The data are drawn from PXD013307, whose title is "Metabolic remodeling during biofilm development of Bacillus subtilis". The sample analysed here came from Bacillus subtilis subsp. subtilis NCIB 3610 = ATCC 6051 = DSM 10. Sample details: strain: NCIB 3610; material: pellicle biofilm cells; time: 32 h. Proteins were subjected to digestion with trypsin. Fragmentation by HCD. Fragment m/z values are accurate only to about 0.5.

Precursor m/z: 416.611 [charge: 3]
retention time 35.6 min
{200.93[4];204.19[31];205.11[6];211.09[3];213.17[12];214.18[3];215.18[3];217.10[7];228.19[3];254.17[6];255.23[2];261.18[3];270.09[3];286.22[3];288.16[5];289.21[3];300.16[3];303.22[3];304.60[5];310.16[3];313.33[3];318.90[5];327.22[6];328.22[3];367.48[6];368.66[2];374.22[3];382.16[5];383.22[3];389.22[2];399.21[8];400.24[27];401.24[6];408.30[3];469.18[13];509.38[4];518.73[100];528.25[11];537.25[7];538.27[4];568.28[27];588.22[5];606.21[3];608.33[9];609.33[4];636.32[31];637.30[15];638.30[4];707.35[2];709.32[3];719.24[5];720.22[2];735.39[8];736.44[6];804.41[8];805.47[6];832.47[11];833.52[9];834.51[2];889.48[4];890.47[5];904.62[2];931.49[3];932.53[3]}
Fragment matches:
y2	204.19
b2	213.17
y3	303.22
y4	400.24
y4 13C	401.24
y9^2	469.18
y10^2	518.73
y11^2	568.28
b6	636.32
b6 13C	637.30
y7	709.32
Best candidate: LVVARPIVPVGK - almost certain, 99%
Mods: none
Molecular formula: C59H106N16O13
Share of listed intensity explained: 53%
Protein: Protein PhoH2 (ylaK, O07635)
Residues the ladder does not order: A4-R5, I7-V8, G11-K12